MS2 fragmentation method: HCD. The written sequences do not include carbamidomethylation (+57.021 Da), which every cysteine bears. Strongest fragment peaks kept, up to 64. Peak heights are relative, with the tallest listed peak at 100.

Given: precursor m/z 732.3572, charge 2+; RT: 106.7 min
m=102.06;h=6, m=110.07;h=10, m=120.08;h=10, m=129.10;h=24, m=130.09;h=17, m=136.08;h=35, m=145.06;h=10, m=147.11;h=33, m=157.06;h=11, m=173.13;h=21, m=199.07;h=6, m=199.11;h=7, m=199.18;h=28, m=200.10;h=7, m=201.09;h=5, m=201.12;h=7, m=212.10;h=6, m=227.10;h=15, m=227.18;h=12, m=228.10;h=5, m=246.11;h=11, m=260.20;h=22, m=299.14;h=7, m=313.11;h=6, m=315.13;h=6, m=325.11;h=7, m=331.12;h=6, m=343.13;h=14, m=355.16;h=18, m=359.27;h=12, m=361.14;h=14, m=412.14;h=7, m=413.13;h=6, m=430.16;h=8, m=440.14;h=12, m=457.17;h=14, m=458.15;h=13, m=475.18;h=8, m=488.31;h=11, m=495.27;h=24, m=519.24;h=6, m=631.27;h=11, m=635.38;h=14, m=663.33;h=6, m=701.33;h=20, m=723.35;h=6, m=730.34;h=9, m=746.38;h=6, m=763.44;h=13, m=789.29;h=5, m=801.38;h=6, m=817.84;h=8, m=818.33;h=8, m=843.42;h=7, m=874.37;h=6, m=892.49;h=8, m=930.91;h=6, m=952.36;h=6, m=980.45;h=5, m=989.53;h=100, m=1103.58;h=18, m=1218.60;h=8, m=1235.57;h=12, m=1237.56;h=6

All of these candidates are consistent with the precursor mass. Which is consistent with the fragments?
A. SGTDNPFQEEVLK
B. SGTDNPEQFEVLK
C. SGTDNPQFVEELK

B, that is, SGTDNPEQFEVLK. Matched b and y ions: 13 for A, 15 for B and 11 for C.

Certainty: 0.99
What each peak is: 102.06 [immonium E], 120.08 [immonium F], 129.10 [y1-H2O], 130.09 [y1-NH3], 145.06 [b2], 147.11 [y1], 199.11 [int PE-CO], 212.10 [int NP], 227.10 [int PE], 228.10 [b3-H2O], 246.11 [b3], 260.20 [y2], 313.11 [int TDN-H2O], 331.12 [int TDN], 343.13 [b4-H2O], 355.16 [int PEQ], 359.27 [y3], 361.14 [b4], 457.17 [b5-H2O], 458.15 [b5-NH3], 475.18 [b5], 488.31 [y4], 495.27 [y8++], 631.27 [int PEQFE], 635.38 [y5], 723.35 [parent-H2O++], 730.34 [int PEQFEV], 763.44 [y6], 892.49 [y7], 989.53 [y8], 1103.58 [y9], 1218.60 [y10]